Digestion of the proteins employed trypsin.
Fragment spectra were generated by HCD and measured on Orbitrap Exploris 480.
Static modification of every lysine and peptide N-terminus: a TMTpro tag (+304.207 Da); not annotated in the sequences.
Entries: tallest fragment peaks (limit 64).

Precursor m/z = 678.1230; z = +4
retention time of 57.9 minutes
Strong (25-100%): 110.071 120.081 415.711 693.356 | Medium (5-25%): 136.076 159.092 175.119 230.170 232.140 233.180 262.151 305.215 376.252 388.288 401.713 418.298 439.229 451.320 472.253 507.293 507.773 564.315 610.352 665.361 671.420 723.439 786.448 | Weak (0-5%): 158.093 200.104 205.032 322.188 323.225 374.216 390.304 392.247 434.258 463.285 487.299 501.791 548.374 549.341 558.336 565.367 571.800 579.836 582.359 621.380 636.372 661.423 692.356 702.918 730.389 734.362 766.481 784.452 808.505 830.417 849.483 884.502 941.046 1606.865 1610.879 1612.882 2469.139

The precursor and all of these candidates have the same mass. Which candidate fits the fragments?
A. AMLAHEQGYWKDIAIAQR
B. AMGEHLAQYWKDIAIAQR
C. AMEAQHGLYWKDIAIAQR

Pick B, AMGEHLAQYWKDIAIAQR.

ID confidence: 99%
Fragment assignments: 110.071 [immonium H] | 136.076 [immonium Y] | 158.093 [y_1-NH3] | 159.092 [immonium W] | 175.119 [y_1] | 200.104 [AQ internal] | 305.215 [intact tag] | 322.188 [HLA internal] | 374.216 [y_3] | 376.252 [b_1] | 415.711 [b_5^2+] | 472.253 [b_6^2+] | 487.299 [y_4] | 507.293 [b_2] | 507.773 [b_7^2+] | 558.336 [y_5] | 564.315 [b_3] | 571.800 [b_8^2+] | 661.423 [KDI internal] | 665.361 [a_4] | 671.420 [y_6] | 693.356 [b_4] | 702.918 [y_9^2+] | 784.452 [y_10^2+] | 786.448 [y_7] | 830.417 [b_5]